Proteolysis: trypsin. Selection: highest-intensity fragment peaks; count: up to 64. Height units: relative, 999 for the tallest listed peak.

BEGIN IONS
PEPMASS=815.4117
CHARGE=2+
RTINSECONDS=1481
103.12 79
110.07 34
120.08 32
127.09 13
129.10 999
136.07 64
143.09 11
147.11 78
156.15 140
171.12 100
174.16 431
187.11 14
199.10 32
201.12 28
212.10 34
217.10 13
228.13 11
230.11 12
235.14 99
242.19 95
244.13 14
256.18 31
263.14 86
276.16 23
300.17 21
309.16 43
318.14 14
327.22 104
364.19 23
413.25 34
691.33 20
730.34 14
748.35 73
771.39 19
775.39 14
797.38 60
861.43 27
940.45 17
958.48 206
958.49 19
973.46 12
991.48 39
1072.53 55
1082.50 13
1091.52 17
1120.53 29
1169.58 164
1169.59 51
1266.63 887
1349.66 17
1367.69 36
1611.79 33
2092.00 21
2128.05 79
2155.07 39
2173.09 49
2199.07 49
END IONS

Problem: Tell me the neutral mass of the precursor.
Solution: The expression (m/z − 1.00728) × 2 evaluates to 1628.809 Da.

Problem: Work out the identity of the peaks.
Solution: y1 at 147.11, y2 at 276.16, y6 at 691.33, y7 at 748.35, y8 at 861.43, y9 at 958.48, y10 at 1072.53, y11 at 1169.58, y12 at 1266.63, y13 at 1367.69, b2 at 263.14, b3 at 364.19, y1-H2O at 129.10, y7-H2O at 730.34, y13-H2O at 1349.66, a2 at 235.14, int. LGG at 228.13, int. PPN at 309.16, imm. Y at 136.07

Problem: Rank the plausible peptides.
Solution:
  YVTPPNPLGGQTEEK (prob. 99%)

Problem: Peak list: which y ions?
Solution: y1, y2, y6, y7, y8, y9, y10, y11, y12 and y13.